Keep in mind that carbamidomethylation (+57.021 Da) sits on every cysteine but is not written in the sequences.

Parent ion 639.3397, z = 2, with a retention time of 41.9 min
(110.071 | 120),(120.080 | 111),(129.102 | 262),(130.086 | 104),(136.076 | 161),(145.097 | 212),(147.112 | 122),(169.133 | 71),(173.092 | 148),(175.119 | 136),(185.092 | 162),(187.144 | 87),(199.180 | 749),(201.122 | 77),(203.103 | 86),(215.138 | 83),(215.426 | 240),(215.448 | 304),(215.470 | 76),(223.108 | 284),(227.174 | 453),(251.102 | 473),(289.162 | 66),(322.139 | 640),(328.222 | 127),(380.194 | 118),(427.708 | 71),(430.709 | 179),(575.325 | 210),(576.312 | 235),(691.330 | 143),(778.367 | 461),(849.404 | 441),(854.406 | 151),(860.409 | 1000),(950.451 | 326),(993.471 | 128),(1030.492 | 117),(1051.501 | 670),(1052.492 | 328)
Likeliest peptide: ILTTASDSSLGGR, probability 99%
Molecular formula: C52H92N16O21; Calculated mass: 1276.6623 Da; Bonds covered: 8 of 12; Order not fixed by the main ion series: S8-L10
Assignments: 199.180 is a2, 1051.501 is y11, 778.367 is y8, 227.174 is b2, 849.404 is y9, 950.451 is y10, 576.312 is y6, 691.330 is y7, 175.119 is y1, 328.222 is b3, 289.162 is y3

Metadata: Proteins were proteolysed with trypsin. Measured on Q Exactive HF-X (HCD).